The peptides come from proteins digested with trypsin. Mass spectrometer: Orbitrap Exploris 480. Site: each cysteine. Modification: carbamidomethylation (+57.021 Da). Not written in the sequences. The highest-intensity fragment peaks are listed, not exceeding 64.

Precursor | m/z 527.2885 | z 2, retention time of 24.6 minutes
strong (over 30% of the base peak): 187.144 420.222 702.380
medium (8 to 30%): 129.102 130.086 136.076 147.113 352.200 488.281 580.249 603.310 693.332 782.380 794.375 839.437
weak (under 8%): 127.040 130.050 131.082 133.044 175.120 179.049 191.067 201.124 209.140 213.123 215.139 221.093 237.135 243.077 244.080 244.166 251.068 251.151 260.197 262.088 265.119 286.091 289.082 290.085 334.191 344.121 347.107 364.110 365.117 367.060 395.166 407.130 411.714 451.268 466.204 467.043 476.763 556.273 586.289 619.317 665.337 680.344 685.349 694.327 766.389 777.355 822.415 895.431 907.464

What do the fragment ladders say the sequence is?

A precursor at m/z 527.2885 with charge 2+ means a neutral mass of 1052.562 Da.

y series | from C-terminus | start H2O + H+ (19.018):
y1 147.113: +128.095 = K
y2 260.197: +113.084 = L/I
y4 488.281: +228.084 = a gap that could be M + P, or N + N
y5 603.310: +115.029 = D
y6 702.380: +99.070 = V
y7 839.437: +137.057 = H
Beyond the last y ion, up to the whole peptide (MH+): 214.13 = a gap that could be L/I + T

In the b series, reading runs from the N-terminus and begins at a proton (1.007):
b2 215.139: +214.132 = a gap that could be L/I + T
b3 352.200: +137.061 = H
b4 451.268: +99.068 = V
b6 680.344: +229.076 = a gap that could be D + N
b7 794.375: +114.031 = N
b8 907.464: +113.089 = L/I
Delta mass, final b ion to full peptide (MH+ minus water): 128.10 = K

Across the two ladders, b 680.344 to the complement of y 488.281: 114.05 = N

So far the sequence reads (214.132 Da)HVDNNLK, with masses in place of the unread parts. Leu and Ile weigh the same, so both are written L.

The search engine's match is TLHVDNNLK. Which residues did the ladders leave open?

TL accounts for the 214.132 gap (calc. 214.132).
Calculated mass 1052.561 Da; observed 1052.562 Da.

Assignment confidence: 99%
What each peak is: 147.11 y1 | 260.20 y2 | 488.28 y4 | 603.31 y5 | 702.38 y6 | 839.44 y7 | 420.22 y7^2 | 476.76 y8^2 | 215.14 b2 | 352.20 b3 | 451.27 b4 | 680.34 b6 | 794.38 b7 | 907.46 b8 | 129.10 y1-H2O | 130.09 y1-NH3 | 586.29 y5-NH3 | 685.35 y6-NH3 | 822.42 y7-NH3 | 411.71 y7-NH3^2 | 334.19 b3-H2O | 777.36 b7-NH3 | 187.14 a2 | 766.39 a7 | 209.14 HV-CO internal | 237.14 HV internal | 251.15 LH internal | 344.12 DNN internal | 466.20 HVDN internal